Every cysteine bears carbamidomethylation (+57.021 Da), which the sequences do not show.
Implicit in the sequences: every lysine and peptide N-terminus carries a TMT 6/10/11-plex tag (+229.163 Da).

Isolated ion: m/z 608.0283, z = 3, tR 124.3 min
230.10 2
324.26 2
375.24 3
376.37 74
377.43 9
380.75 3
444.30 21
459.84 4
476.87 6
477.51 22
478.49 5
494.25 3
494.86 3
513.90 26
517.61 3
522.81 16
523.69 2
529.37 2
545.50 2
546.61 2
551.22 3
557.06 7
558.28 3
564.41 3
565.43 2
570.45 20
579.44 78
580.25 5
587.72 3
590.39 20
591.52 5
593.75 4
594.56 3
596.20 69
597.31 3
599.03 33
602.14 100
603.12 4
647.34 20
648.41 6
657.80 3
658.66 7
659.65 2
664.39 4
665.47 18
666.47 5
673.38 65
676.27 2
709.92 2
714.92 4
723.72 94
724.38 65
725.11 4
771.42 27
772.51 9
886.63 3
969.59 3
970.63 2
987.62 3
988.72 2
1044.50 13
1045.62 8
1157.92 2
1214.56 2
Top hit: TLTLIDTGIGMTK, probability 99%
Bond coverage: 11 of 12; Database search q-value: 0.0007; Neutral mass: 1821.063 Da
Peak assignments: [(602.14, "parent-H2O^3"), (723.72, "b12^2"), (579.44, "b9^2"), (376.37, "y1"), (673.38, "b11^2"), (599.03, "b10-H2O^2"), (771.42, "b5"), (513.90, "b8-H2O^2"), (477.51, "y2"), (444.30, "b2"), (647.34, "y4-H2O"), (590.39, "y3-H2O"), (570.45, "b9-H2O^2"), (665.47, "y4"), (522.81, "b8^2"), (1044.50, "b8"), (772.51, "b5 M+1"), (377.43, "y1 M+1"), (1045.62, "b8 M+1"), (658.66, "b4"), (478.49, "y2 M+1"), (666.47, "y4 M+1"), (591.52, "y3-H2O M+1"), (886.63, "b6"), (969.59, "b7-H2O"), (987.62, "b7"), (545.50, "b3"), (1157.92, "b9"), (1214.56, "b10"), (988.72, "b7 M+1"), (970.63, "b7-H2O M+1"), (659.65, "b4 M+1")]

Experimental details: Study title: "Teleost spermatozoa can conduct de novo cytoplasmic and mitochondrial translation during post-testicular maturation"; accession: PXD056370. This sample is of Sparus aurata origin. The proteins were cleaved with trypsin. Precursors were fragmented using CID. The fragment scans are low resolution (about ±0.5 m/z).